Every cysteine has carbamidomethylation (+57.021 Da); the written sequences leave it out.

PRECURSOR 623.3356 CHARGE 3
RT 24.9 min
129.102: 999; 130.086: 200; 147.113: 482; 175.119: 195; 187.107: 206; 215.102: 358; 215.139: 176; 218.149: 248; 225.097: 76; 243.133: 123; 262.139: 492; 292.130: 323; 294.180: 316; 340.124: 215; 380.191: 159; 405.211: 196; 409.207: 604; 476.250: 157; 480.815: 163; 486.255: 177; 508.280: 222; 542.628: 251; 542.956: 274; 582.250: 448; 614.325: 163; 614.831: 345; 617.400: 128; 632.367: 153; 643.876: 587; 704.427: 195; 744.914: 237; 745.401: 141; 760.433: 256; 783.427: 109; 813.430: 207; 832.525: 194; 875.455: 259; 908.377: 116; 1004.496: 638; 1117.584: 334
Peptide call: IEHSDPNDKKSPIIFK 0.99
Modifications: none | Precursor error: +0.5 ppm | Matched intensity: 47% | Bonds covered: 9 of 15 | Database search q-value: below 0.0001 | Protein: Presequence protease, mitochondrial (A0A7M7PZH9) | Species: Nasonia vitripennis | Observed mass: 1866.985 Da
Fragment matches:
y1-H2O 129.102
y1-NH3 130.086
y1 147.113
a2 215.139
b2 243.133
y2 294.180
int(HSD) 340.124
b3 380.191
y8 2+ 480.815
y14 3+ 542.628
b5 582.250
y5 617.400
y11 2+ 643.876
y6 704.427
y13 2+ 744.914
y14 2+ 813.430
y7 832.525
b8 908.377

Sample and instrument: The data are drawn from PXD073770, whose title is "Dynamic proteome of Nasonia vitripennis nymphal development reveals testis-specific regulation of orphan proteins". Sample species: Nasonia vitripennis. The proteins were cleaved with trypsin. Instrument | Q Exactive HF.